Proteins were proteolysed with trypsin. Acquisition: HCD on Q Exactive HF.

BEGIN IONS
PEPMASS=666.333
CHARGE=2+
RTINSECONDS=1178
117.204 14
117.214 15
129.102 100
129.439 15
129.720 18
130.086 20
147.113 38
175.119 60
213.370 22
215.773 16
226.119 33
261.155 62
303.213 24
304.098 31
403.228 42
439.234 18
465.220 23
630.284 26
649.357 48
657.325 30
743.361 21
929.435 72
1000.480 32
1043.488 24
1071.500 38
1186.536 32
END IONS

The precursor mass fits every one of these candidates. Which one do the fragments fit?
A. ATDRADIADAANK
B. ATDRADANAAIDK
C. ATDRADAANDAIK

A

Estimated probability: 0.99
Marked peaks: 129.102 [y1-H2O] | 130.086 [y1-NH3] | 147.113 [y1] | 261.155 [y2] | 403.228 [y4] | 465.220 [b9++] | 630.284 [b6] | 657.325 [precursor-H2O++] | 743.361 [b7] | 929.435 [b9] | 1000.480 [b10] | 1071.500 [b11]